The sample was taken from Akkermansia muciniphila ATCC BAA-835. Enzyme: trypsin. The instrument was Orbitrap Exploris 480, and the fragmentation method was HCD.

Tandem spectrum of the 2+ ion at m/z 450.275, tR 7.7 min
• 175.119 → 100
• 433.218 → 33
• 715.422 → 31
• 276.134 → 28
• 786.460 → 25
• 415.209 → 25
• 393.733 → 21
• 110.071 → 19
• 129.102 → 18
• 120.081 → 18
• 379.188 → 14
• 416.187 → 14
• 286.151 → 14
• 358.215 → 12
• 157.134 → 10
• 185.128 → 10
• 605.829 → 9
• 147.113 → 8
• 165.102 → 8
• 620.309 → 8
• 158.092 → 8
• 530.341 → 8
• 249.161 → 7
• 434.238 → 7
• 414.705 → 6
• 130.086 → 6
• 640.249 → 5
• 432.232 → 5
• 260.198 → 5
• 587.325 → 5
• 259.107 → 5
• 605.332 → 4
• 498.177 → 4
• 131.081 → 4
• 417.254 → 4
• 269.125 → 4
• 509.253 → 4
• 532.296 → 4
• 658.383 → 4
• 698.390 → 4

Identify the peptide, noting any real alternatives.
IAGQLNRK [confident]

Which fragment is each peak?
129.102 y1-H2O, 130.086 y1-NH3, 147.113 y1, 157.134 a2, 185.128 b2, 358.215 y6++, 393.733 y7++, 417.254 y3, 530.341 y4, 698.390 y6-NH3, 715.422 y6, 786.460 y7

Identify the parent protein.
Uncharacterized protein (Amuc_1473, B2UL22), residues 204 to 211.